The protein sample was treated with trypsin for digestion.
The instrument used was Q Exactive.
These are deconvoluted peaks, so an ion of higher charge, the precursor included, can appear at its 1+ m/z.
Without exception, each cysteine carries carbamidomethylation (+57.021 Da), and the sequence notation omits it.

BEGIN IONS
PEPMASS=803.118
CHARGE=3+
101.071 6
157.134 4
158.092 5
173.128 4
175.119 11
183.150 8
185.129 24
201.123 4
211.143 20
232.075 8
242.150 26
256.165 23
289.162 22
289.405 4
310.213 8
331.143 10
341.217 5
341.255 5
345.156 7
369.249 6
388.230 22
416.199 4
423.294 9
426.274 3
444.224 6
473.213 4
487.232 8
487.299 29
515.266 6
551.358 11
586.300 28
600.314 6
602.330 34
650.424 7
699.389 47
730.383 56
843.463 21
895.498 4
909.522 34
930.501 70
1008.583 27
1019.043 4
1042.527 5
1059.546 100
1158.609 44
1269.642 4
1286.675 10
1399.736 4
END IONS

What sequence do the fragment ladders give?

With a charge of 3+, the precursor at m/z 803.118 amounts to 2406.332 Da as a neutral molecule.

y ladder, starting at 19.018 for water plus a proton, read from the C-terminus:
y1 175.119: +156.101 = R
y2 289.162: +114.043 = N
y3 388.230: +99.068 = V
y4 487.299: +99.069 = V
y5 602.330: +115.031 = D
y6 730.383: +128.053 = Q
y7 843.463: +113.080 = L/I
y8 930.501: +87.038 = S
y9 1059.546: +129.045 = E
y10 1158.609: +99.063 = V
y11 1286.675: +128.066 = Q
How far from the last y ion to MH+? 1120.66 = an unassigned stretch

b ladder as read from the N-terminus, with a proton (1.007) as the base:
b2 185.129: +184.122 = a gap that may be A + L/I (this step gives no order)
b3 256.165: +71.036 = A
b4 369.249: +113.084 = L/I
b6 600.314: +231.065 = a gap that may be A + C(+57.02) (this step gives no order)
b7 699.389: +99.075 = V
b9 909.522: +210.133 = a gap that may be L/I + P (this step gives no order)
b10 1008.583: +99.061 = V

b 1008.583 plus y 1286.675 differs from the neutral mass plus two protons by 113.09 = L/I

From these steps alone: [184.122]AL[231.065]V[210.133]VLQVESLQDVVNR. Mass does not tell L from I, so L stands for either.

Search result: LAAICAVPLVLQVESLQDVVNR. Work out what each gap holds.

Gap 184.122 -> LA (184.121)
Gap 231.065 -> C(+57.02)A (231.068)
Gap 210.133 -> PL (210.137)
Its calculated mass is 2406.330 Da, and the precursor gives 2406.332.

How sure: firm, 99%
Peak assignments:
1059.546,y(9)
930.501,y(8)
730.383,y(6)
699.389,b(7)
1158.609,y(10)
602.330,y(5)
909.522,b(9)
487.299,y(4)
1008.583,b(10)
242.150,internal LQ
185.129,b(2)
256.165,b(3)
388.230,y(3)
289.162,y(2)
843.463,y(7)
211.143,internal PL
551.358,internal PLVLQ
175.119,y(1)
331.143,internal CAV
1286.675,y(11)
423.294,internal PLVL
232.075,internal CA
310.213,internal VPL
183.150,internal PL-CO
650.424,internal PLVLQV
345.156,internal AIC
101.071,Q immonium
369.249,b(4)
444.224,internal ICAV
600.314,b(6)
158.092,y(1)-NH3
341.217,internal VLQ
1042.527,y(9)-NH3
341.255,a(4)
1399.736,y(12)
157.134,a(2)
201.123,internal SL
1269.642,y(11)-NH3
416.199,internal AAIC
173.128,internal SL-CO